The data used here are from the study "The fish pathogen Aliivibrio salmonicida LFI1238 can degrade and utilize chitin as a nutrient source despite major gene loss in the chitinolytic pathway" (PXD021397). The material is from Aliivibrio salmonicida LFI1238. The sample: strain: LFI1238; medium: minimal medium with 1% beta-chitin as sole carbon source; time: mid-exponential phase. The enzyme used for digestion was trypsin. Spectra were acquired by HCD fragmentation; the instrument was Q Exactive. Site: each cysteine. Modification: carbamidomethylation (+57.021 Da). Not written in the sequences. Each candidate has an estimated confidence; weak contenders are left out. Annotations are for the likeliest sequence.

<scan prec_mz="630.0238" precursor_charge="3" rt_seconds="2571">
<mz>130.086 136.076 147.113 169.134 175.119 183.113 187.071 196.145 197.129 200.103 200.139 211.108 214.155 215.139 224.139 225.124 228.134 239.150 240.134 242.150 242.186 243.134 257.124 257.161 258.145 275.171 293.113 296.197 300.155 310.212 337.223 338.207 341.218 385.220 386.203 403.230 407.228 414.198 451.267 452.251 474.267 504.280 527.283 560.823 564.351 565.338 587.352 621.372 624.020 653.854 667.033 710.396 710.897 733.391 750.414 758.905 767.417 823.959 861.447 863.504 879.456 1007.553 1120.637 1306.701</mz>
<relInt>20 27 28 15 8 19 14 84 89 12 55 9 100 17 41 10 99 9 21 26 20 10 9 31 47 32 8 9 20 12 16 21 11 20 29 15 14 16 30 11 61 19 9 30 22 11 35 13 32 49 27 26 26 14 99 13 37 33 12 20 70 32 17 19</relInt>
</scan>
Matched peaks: 147.113 = y1 +K | 275.171 = y2 +Q | 403.230 = y3 +Q | 474.267 = y4 +A | 587.352 = y5 +L | 750.414 = y6 +Y | 879.456 = y7 +E | 1007.553 = y8 +K | 504.280 = y8^2 | 1120.637 = y9 +L | 560.823 = y9^2 | 1306.701 = y11 +GE | 653.854 = y11^2 | 710.396 = y12^2 +I | 767.417 = y13^2 +N | 823.959 = y14^2 +I | 242.150 = b2 +QI | 130.086 = y1-17 | 257.161 = y2-18 | 258.145 = y2-17 | 385.220 = y3-18 | 386.203 = y3-17 | 733.391 = y6-17 | 861.447 = y7-18 | 758.905 = y13-17^2 | 224.139 = b2-18 | 225.124 = b2-17 | 337.223 = b3-18 | 338.207 = b3-17 | 451.267 = b4-18 | 452.251 = b4-17 | 564.351 = b5-18 | 565.338 = b5-17 | 621.372 = b6-18 | 863.504 = b8-18 | 214.155 = a2 | 624.020 = parent-18^3 | 187.071 = internal GE | 200.103 = internal AQ | 200.139 = internal IN-28 | 215.139 = internal EL-28 | 228.134 = internal IN | 242.186 = internal LK | 243.134 = internal EL | 257.124 = internal QQ | 293.113 = internal EY | 300.155 = internal IGE | 341.218 = internal IIN | 414.198 = internal NIGE | 136.076 = Y immonium | 710.897 = y12^2 iso1
Peptide matches:
#1 QIINIGELKEYLAQQK [confident, 99%]
Modifications: none; Molecular formula: C85H142N22O26; Matched intensity: 82%; Bonds covered: 13 of 15; Source protein: Imidazole glycerol phosphate synthase subunit HisF (hisF, B6EJ93); Protein positions: 237-252; Species: Aliivibrio salmonicida; Stretches of unproven order: Q1-I2, G6-E7